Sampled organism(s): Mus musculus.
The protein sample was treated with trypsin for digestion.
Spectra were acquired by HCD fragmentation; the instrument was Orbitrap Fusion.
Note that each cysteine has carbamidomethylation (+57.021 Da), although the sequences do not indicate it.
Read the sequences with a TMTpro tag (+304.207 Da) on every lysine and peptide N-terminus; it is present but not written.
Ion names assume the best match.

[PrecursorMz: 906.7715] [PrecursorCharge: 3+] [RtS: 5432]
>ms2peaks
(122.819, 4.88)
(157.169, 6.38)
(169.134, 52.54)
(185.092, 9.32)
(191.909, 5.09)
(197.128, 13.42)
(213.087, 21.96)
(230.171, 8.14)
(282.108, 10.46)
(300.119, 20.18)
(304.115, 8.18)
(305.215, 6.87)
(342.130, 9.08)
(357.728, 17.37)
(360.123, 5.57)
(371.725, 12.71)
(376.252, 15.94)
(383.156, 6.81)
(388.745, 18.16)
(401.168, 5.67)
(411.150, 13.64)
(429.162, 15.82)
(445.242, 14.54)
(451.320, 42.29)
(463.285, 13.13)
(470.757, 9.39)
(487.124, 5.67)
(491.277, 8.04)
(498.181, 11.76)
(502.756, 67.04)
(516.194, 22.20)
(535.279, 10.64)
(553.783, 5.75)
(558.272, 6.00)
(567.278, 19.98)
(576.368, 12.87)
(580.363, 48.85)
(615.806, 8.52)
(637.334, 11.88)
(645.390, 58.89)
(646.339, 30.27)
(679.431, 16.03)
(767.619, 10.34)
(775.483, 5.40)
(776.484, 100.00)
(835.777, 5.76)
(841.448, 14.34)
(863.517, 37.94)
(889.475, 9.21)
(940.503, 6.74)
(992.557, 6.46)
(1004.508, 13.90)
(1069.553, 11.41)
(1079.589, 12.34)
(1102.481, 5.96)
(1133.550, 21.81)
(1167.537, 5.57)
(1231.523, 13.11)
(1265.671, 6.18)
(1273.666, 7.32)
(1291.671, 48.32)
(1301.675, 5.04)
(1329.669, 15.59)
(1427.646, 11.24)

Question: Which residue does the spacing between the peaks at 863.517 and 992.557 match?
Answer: The spacing comes out at 129.040. That corresponds to glutamate (E), residue mass 129.043.

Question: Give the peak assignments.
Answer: y1+ +K = 451.320 | y2+ +E = 580.363 | y3+ +V = 679.431 | y4+ +P = 776.484 | y4++ = 388.745 | y5+ +S = 863.517 | y6+ +E = 992.557 | y7+ +S = 1079.589 | y9+ +PD = 1291.671 | y9++ = 646.339 | b1+ +A = 376.252 | b2+ +S = 463.285 | b3+ +L = 576.368 | b7+ = 1102.481 | b8+ +E = 1231.523 | b10+ +PV = 1427.646 | y9-H2O+ = 1273.666 | y9-H2O++ = 637.334 | b4-H3PO4+ = 645.390 | b6-H3PO4+ = 889.475 | b7-H3PO4+ = 1004.508 | b8-H3PO4+ = 1133.550 | b10-H3PO4+ = 1329.669 | int(PV-CO) = 169.134 | int(SP) = 185.092 | int(PV) = 197.128 | int(PD) = 213.087 | int(PDS-H2O) = 282.108 | int(PDS) = 300.119 | int(SES) = 304.115 | int(DEP) = 342.130 | int(PM[Oxidation]D) = 360.123 | int(SESP) = 401.168 | int(PDSE) = 429.162 | int(PDSES) = 516.194 | tag ion = 305.215

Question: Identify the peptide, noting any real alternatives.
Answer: ASLS[Phospho]PM[Oxidation]DEPVPDSESPVEK
ID confidence: almost certain, 99%

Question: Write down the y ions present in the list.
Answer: y1, y2, y3, y4, y5, y6, y7 and y9.

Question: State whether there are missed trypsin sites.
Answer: Missed sites: 0.